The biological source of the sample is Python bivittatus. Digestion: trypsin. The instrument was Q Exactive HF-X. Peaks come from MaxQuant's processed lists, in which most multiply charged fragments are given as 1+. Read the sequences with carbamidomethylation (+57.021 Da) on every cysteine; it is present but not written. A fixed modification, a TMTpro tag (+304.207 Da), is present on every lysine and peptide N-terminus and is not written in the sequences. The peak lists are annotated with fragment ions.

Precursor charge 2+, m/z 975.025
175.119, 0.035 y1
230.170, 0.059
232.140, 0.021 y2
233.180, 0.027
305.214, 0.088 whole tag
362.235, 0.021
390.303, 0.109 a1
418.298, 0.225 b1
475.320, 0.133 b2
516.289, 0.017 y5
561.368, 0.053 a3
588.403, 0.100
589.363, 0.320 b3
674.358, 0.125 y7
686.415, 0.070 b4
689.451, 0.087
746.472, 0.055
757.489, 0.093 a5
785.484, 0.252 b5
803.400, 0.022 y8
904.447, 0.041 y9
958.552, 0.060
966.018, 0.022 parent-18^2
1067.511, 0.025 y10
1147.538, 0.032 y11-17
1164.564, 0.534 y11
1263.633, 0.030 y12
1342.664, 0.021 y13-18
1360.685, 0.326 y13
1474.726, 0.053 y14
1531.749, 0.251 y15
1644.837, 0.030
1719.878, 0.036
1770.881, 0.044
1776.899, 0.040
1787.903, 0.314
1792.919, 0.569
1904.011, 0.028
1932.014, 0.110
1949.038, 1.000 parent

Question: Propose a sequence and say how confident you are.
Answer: IGNPVPYTEGTGQVGR (very high)